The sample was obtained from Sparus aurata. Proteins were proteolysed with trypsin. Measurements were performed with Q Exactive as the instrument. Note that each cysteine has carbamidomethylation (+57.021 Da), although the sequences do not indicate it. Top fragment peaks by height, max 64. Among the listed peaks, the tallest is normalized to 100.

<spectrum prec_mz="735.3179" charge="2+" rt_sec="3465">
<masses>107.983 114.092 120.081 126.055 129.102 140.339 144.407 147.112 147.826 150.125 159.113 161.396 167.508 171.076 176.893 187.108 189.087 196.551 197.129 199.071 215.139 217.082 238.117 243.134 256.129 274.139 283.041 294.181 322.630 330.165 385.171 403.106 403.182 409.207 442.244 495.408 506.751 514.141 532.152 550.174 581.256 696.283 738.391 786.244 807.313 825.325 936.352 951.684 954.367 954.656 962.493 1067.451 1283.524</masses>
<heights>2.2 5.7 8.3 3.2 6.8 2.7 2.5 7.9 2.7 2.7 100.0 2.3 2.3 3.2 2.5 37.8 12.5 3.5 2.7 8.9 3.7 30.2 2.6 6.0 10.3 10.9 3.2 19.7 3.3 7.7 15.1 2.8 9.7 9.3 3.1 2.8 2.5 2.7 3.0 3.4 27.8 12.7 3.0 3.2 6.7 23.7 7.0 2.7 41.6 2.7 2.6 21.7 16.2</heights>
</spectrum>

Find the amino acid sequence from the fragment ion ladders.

At charge 2+, a precursor m/z of 735.3179 gives a neutral mass of 1468.621 Da.

y series read C-terminus first; origin at water plus a proton (19.018):
y1 147.112: +128.094 = K
y2 294.181: +147.069 = F
y3 409.207: +115.026 = D
y5 581.256: +172.049 = perhaps D + G (order unknown)
y6 696.283: +115.027 = tentatively D
y7 825.325: +129.042 = E
y8 954.367: +129.042 = E
y9 1067.451: +113.084 = L/I
y11 1283.524: +216.073 = perhaps D + T, or E + S (order unknown)
Delta mass, final y ion to intact peptide (MH+): 186.10 = perhaps S + V (order unknown)

b ions in order from the N-terminus, measured from a proton (1.007):
b2 187.108: +186.101 = perhaps S + V (order unknown)
b3 274.139: +87.031 = S
b4 403.182: +129.043 = E

That gives [186.101]SELEE[115.027][172.049]DFK; these steps do not settle the rest. Each L may be isoleucine.

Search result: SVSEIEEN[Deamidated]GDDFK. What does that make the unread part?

- SV: calculated 186.100, observed 186.101
- N[Deamidated]: calculated 115.027, observed 115.027
- GD: calculated 172.048, observed 172.049
Whole peptide: calculated 1468.621 Da, measured 1468.621.

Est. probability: 0.99
Interpreted peaks: immonium F at 120.081; y1-18 at 129.102; y1 at 147.112; a2 at 159.113; b2 at 187.108; int SE-28 at 189.087; int SE-18 at 199.071; int EI-28 at 215.139; int SE at 217.082; int EI at 243.134; b3-18 at 256.129; b3 at 274.139; y2 at 294.181; int SEI at 330.165; b4-18 at 385.171; int N[Deamidated]GDD at 403.106; b4 at 403.182; y3 at 409.207; y5 at 581.256; y6 at 696.283; y7-18 at 807.313; y7 at 825.325; y8-18 at 936.352; y8 at 954.367; y9 at 1067.451; y11 at 1283.524